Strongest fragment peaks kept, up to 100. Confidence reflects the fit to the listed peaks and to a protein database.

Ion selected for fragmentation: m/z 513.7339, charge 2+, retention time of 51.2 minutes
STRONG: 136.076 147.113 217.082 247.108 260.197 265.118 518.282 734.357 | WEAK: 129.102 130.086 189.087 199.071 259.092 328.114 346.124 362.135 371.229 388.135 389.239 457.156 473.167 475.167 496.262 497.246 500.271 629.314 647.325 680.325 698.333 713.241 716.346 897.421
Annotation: y1-H2O+ at 129.102 | y1-NH3+ at 130.086 | immonium Y at 136.076 | y1+ at 147.113 | internal SE-CO at 189.087 | internal SE-H2O at 199.071 | internal SE at 217.082 | internal EE at 259.092 | y2+ at 260.197 | a2+ at 265.118 | internal SEE-H2O at 328.114 | internal SEE at 346.124 | b3-H2O+ at 362.135 | y3-H2O+ at 371.229 | internal EEE at 388.135 | y3+ at 389.239 | internal SEEE at 475.167 | y4-H2O+ at 500.271 | y4+ at 518.282 | y5-H2O+ at 629.314 | y5+ at 647.325 | y6-H2O+ at 716.346 | y6+ at 734.357 | y7+ at 897.421
Hits:
1. EYSEEELK | secure, 99%
Modifications: none
Molecular formula: C44H67N9O19
Error: -2.0 ppm
Share of listed intensity explained: 81%
Cleavages seen: 7 of 7
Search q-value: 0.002
Source protein: X-ray repair cross-complementing protein 6 (XRCC6, P12956)
Species: Homo sapiens
Precursor neutral mass: 1025.453 Da
Cleavage: one end was not made by the enzyme
Order not fixed by the main ion series: none

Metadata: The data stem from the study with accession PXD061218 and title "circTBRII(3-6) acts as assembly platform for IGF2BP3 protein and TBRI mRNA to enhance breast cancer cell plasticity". Sampled organism(s): Homo sapiens. Sample conditions: strain: MDA-MB-231; material: cell lysate; extract: RNA pull-down with biotinylated antisense probe, on-bead tryptic digest. Proteins were proteolysed with trypsin. Instrument: Orbitrap Exploris 480 (fragmentation by HCD).